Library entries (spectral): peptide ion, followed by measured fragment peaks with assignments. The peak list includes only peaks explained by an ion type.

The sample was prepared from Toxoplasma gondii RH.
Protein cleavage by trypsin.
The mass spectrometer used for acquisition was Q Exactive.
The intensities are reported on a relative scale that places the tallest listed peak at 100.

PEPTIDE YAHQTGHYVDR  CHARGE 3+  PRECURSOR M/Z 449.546
101.072 7 immonium Q
110.072 72 immonium H
136.076 100 immonium Y
175.119 34 y1
207.112 26 a2
209.103 7 int AH
266.125 8 int HQ
345.174 14 y5²⁺
371.513 52 y9³⁺
389.214 23 y3
395.191 21 y10³⁺
398.181 7 b7²⁺
443.872 7 precursor-NH3³⁺
479.230 8 y8-H2O²⁺
479.723 24 y8-NH3²⁺
552.279 48 y4
556.765 22 y9²⁺
592.279 9 y10²⁺
847.403 7 y7
Match confidence: high, 99%

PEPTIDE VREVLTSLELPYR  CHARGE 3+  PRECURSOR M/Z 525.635
102.055 19 immonium E
136.076 27 immonium Y
158.093 9 y1-NH3
175.119 37 y1
215.139 9 int LT
218.121 32 y3²⁺
243.133 10 int LE
418.210 23 y3-NH3
435.235 100 y3
484.285 23 b4
548.320 88 y4
597.372 31 b5
677.362 81 y5
698.415 18 b6
757.457 9 a7
767.434 31 b7-H2O
785.457 42 b7
790.447 11 y6
898.526 18 b8
Match confidence: high, 99%

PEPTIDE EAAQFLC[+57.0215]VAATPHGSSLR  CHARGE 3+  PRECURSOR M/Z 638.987
101.071 17 immonium Q
120.081 11 immonium F
133.043 17 immonium C(cam)
173.092 28 a2
175.118 12 y1
183.076 19 b2-H2O
200.103 45 int AQ
201.087 31 b2
232.111 24 int C[+57.0215]V-CO
233.164 16 int FL-CO
254.113 22 b3-H2O
260.105 16 int C[+57.0215]V
261.160 8 int FL
271.140 25 int AAQ
272.124 9 b3
274.122 19 int LC[+57.0215]
328.677 16 y6²⁺
331.143 15 int C[+57.0215]VA
347.171 8 int AQF
368.196 7 y7-H2O²⁺
373.189 9 int LC[+57.0215]V
377.204 25 y7²⁺
382.171 29 b4-H2O
402.178 9 int C[+57.0215]VAA
421.191 15 int FLC[+57.0215]
427.727 11 y8²⁺
454.238 10 y9-H2O²⁺
463.248 7 y9²⁺
498.764 28 y10²⁺
519.287 16 y5
529.239 22 b5-H2O
548.300 23 y11²⁺
619.308 13 y12-H2O²⁺
628.313 44 y12²⁺
656.343 8 y6
684.854 24 y13²⁺
753.398 100 y7
758.388 22 y14²⁺
813.900 9 y15-NH3²⁺
822.413 9 y15²⁺
854.446 36 y8
925.483 39 y9
996.519 64 y10
1095.593 21 y11
1255.626 14 y12
Match confidence: high, 99%

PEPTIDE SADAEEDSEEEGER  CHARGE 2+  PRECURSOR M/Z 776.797
102.056 4 immonium E
131.081 40 a2
159.076 58 b2
175.119 13 y1
187.071 20 int AD
201.087 11 int AE
241.083 5 int EE-H2O
259.092 7 int EE
274.103 89 b3
316.115 23 int DAE
345.140 28 b4
361.184 27 y3
445.157 6 int DAEE
456.171 17 b5-H2O
474.184 21 b5
490.226 21 y4
619.267 23 y5
748.306 21 y6
835.341 50 y7
950.370 77 y8
1079.411 100 y9
1190.436 15 y10-H2O
1208.457 70 y10
1279.488 25 y11
1394.525 18 y12
Match confidence: high, 99%

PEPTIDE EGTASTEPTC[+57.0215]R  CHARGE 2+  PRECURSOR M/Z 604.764
102.055 4 a1
145.097 5 int TA-CO
159.076 5 a2
169.061 6 b2-H2O
173.092 5 int TA
175.119 8 y1
187.071 8 b2
260.124 4 a3
270.108 33 b3-H2O
288.119 13 b3
323.135 10 y5-NH3²⁺
331.163 2 a4
335.149 3 y2
341.146 22 b4-H2O
359.155 2 b4
382.172 4 y6²⁺
416.683 2 y7-H2O²⁺
428.177 10 b5-H2O
436.198 4 y3
502.727 10 y9-H2O²⁺
515.239 2 y4-H2O
516.226 5 y4-NH3
533.250 100 y4
595.762 2 precursor-H2O²⁺
644.283 3 y5-H2O
658.269 3 b7-H2O
662.292 35 y5
745.326 3 y6-H2O
763.340 56 y6
832.358 5 y7-H2O
850.371 77 y7
921.408 30 y8
1022.456 5 y9
Match confidence: high, 99%